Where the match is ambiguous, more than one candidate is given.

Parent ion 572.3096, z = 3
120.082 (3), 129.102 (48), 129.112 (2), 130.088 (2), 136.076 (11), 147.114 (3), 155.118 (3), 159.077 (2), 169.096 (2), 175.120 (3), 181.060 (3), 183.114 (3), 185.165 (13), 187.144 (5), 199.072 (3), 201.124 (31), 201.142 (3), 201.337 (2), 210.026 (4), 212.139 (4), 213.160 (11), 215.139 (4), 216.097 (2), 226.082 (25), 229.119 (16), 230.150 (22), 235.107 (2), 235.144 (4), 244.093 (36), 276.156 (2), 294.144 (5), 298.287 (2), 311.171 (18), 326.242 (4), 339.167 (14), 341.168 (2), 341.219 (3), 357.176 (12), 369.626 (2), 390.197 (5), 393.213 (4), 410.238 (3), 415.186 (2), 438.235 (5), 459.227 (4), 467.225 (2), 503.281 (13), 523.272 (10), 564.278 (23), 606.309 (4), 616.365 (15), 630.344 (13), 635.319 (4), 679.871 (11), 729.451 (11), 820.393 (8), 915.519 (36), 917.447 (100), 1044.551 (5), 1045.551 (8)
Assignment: ENIVLTKPANAPYER
Confidence: 0.99
Molecular formula: C76H123N21O24 | Matched intensity: 58% | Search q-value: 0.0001 | From protein: 6-phosphogluconolactonase (pgl, A0AAD1DCH5) | Location: 154-168 | Order not shown by the fragments: E1-N2, L5-T6, A9-N10, Y13-E14
Matched peaks: 129.112 is Imm-R, 136.076 is Imm-Y, 169.096 is PA internal, 175.120 is y1, 185.165 is IV-28 internal, 187.144 is LT-28 internal, 212.139 is TK-18 internal, 213.160 is IV internal, 215.139 is LT internal, 216.097 is a2, 226.082 is b2-18, 230.150 is TK internal, 244.093 is b2, 326.242 is IVL internal, 339.167 is b3-18, 357.176 is b3, 438.235 is b4-18, 459.227 is y8^2+, 467.225 is y3, 523.272 is y9^2+, 564.278 is y4, 630.344 is y11^2+, 635.319 is y5, 679.871 is y12^2+, 820.393 is y7, 917.447 is y8, 1045.551 is y9

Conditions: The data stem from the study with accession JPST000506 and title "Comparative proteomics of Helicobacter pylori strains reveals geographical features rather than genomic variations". Recorded for this sample: organism: Helicobacter pylori. Proteins were digested with trypsin.